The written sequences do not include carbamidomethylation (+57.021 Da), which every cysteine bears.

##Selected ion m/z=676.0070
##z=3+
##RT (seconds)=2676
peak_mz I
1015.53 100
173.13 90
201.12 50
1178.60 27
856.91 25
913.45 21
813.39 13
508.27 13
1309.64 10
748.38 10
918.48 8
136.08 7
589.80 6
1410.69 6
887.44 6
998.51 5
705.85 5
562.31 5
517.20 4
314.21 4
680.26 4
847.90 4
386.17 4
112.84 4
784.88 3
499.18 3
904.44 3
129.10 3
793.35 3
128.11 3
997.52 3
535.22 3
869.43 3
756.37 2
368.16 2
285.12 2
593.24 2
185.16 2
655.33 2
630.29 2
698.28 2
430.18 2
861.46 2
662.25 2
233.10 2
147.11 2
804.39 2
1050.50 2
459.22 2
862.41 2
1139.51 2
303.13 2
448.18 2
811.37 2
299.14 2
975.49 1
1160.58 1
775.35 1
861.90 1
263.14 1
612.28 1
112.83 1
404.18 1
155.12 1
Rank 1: TVLSGGTTMYPGIADRMQK
Probability correct: 0.50
Lower-ranked matches: TVLSGGTTMYPGLADRMQK - 0.50
These differ only by I and L, which have the same mass.
Annotation (top candidate):
y1 +K	147.11
y4 +RMQ	562.31
y6 +AD	748.38
y7 +I	861.46
y8 +G	918.48
y9 +P	1015.53
y9 2+	508.27
y10 +Y	1178.60
y10 2+	589.80
y11 +M	1309.64
y11 2+	655.33
y12 +T	1410.69
y12 2+	705.85
y13 2+ +T	756.37
y14 2+ +G	784.88
y15 2+ +G	813.39
y16 2+ +S	856.91
y17 2+ +L	913.45
b2 +TV	201.12
b3 +L	314.21
y1-H2O	129.10
y9-H2O	997.52
y9-NH3	998.51
y15-H2O 2+	804.39
y16-H2O 2+	847.90
y17-H2O 2+	904.44
a2	173.13
internal TM	233.10
internal SGGT	303.13
immonium Y	136.08

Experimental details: Species listed for the study: Homo sapiens and Mus musculus. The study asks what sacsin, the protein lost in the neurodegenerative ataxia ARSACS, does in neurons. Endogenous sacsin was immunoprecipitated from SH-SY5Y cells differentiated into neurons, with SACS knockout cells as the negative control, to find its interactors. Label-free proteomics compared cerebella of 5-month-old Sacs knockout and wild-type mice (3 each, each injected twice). Experimental condition: strain: C57BL/6; material: cerebellum; genotype: Sacs knockout; extract: whole tissue lysate (8 M urea); method: Orbitrap Exploris 480. Digested with trypsin. Which fragmentation method? HCD.